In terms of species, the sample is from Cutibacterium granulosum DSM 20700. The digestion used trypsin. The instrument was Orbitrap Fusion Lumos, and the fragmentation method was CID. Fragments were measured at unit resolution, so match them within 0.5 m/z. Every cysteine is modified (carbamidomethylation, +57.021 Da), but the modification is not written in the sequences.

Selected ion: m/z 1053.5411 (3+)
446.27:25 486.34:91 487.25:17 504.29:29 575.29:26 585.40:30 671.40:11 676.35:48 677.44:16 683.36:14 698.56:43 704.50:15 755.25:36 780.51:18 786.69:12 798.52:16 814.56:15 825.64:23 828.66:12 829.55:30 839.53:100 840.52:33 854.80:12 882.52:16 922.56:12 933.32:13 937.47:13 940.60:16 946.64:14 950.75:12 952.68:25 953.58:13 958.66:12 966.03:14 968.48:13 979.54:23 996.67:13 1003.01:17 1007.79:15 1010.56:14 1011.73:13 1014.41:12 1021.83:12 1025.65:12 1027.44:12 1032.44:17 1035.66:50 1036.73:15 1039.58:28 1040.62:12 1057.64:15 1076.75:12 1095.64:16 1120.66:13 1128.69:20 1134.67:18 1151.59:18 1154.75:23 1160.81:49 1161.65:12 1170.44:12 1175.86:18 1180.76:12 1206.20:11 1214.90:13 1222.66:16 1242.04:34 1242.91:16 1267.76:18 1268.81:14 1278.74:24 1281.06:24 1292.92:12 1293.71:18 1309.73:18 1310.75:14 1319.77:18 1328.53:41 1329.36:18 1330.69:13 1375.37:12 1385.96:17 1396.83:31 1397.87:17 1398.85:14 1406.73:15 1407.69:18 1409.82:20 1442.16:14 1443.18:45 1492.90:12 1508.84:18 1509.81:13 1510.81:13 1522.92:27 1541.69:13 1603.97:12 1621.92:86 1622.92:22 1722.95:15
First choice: NDGDLRPGELILIDAGIEIDSLYTADITR
Estimated confidence: strong, 90%
Modified residues: none | Precursor mass error: -4.1 ppm | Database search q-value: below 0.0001 | Precursor neutral mass: 3157.601 Da | Residues whose order the peaks leave open: D2-R6, P7-I11, D14-I17, I27-R29
Fragment matches: 504.29 (y4), 575.29 (y5), 676.35 (y6), 839.53 (y7), 952.68 (y8), 1039.58 (y9), 1154.75 (y10), 1267.76 (y11), 1396.83 (y12), 1522.92 (y28 2+), 671.40 (b6), 1180.76 (b11), 1293.71 (b12), 1406.73 (b13), 946.64 (b18 2+), 1160.81 (b22 2+), 1242.04 (b23 2+), 1292.92 (b24 2+), 1328.53 (b25 2+), 1385.96 (b26 2+), 486.34 (y4-H2O), 825.64 (b16 2+ or b8), 937.47 (b9-NH3 or b18-H2O 2+), 1492.90 (b28 2+ or y13-NH3), 487.25 (y4-H2O isotope), 677.44 (y6 isotope), 840.52 (y7 isotope), 953.58 (y8 isotope), 1040.62 (y9 isotope), 1268.81 (y11 isotope), 1397.87 (y12 isotope)